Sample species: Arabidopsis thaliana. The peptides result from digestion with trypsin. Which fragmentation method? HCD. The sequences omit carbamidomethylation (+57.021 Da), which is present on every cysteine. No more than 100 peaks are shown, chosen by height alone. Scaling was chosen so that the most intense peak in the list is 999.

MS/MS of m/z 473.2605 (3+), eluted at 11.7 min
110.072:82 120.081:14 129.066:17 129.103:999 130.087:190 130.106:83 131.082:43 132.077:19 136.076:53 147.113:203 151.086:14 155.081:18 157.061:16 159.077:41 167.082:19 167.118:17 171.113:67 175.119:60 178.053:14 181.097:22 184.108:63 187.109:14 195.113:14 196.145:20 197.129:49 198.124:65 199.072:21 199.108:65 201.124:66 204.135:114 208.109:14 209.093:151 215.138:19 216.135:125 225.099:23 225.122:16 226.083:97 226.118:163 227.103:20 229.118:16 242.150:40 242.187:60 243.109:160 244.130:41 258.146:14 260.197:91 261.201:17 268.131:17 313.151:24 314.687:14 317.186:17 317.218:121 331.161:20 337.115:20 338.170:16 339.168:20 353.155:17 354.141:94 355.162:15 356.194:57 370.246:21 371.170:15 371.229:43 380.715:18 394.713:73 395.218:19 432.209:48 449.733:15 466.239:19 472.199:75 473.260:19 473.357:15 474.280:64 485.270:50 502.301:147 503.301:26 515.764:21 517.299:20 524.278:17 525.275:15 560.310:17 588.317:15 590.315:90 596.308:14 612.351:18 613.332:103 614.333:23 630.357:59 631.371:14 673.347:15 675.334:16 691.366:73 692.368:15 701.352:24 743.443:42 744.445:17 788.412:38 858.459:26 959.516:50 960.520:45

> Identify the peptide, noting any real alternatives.
DKSKTDLQNQLK (0.99)

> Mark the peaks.
- 129.103: y1-H2O
- 130.087: y1-NH3
- 130.106: y1-H2O isotope
- 147.113: y1
- 216.135: a2
- 226.118: b2-H2O
- 227.103: b2-NH3
- 242.187: y2-H2O
- 244.130: b2
- 260.197: y2
- 261.201: y2 isotope
- 313.151: b3-H2O
- 331.161: b3
- 338.170: b6++
- 356.194: int LQN
- 370.246: y3-H2O
- 371.170: int QNQ
- 371.229: y3-NH3
- 394.713: b7++
- 395.218: b7++ isotope
- 432.209: int SKTD
- 449.733: b8-H2O++
- 473.260: p+++
- 485.270: y4-NH3
- 502.301: y4
- 503.301: y4 isotope
- 515.764: b9++
- 560.310: b5
- 613.332: y5-NH3
- 614.333: y5-NH3 isotope
- 630.357: y5
- 675.334: b6
- 743.443: y6
- 744.445: y6 isotope
- 788.412: b7
- 858.459: y7
- 959.516: y8
- 960.520: y8 isotope

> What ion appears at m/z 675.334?
The peak at m/z 675.334 belongs to b6, i.e. the first 6 residues (DKSKTD), charge 1+.

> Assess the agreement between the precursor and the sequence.
The theoretical m/z is 473.2597, which gives an error of +1.7 ppm.